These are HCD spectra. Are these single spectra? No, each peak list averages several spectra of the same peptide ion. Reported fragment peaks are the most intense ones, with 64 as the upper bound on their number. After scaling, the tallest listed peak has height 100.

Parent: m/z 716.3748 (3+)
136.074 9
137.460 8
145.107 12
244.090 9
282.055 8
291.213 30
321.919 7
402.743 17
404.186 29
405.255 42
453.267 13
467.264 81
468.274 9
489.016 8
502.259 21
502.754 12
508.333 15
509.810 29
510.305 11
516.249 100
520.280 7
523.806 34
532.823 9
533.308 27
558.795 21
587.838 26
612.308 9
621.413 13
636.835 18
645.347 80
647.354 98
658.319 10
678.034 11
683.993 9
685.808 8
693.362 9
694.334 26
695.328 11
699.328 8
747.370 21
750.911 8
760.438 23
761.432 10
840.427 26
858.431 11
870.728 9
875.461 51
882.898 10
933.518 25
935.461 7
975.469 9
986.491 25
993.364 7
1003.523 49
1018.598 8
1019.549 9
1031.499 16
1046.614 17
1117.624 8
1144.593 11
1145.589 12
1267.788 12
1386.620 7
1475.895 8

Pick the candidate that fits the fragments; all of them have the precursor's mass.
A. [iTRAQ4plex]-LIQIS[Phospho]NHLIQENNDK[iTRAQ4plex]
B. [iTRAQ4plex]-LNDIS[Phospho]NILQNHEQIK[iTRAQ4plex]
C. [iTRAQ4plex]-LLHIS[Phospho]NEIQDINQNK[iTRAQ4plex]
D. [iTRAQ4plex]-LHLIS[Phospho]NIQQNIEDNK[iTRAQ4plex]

C = [iTRAQ4plex]-LLHIS[Phospho]NEIQDINQNK[iTRAQ4plex].

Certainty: 99%
Fragment matches: 145.11 is cleaved tag; 244.09 is internal NE; 291.21 is y_1; 402.74 is b_6-H3PO4++; 405.26 is y_2; 467.26 is b_7-H3PO4++; 502.26 is y_7++; 502.75 is y_7++ iso1; 508.33 is b_3; 516.25 is b_7++; 523.81 is b_8-H3PO4++; 533.31 is y_3; 558.80 is y_8++; 587.84 is b_9-H3PO4++; 621.41 is b_4; 636.84 is b_9++; 645.35 is b_10-H3PO4++; 647.35 is y_4; 685.81 is b_10-NH3++; 694.33 is b_10++; 760.44 is y_5; 761.43 is y_5 iso1; 858.43 is y_6-NH3; 875.46 is y_6; 933.52 is b_7-H3PO4; 986.49 is y_7-NH3; 1003.52 is y_7; 1031.50 is b_7; 1046.61 is b_8-H3PO4; 1144.59 is b_8; 1145.59 is b_8 iso1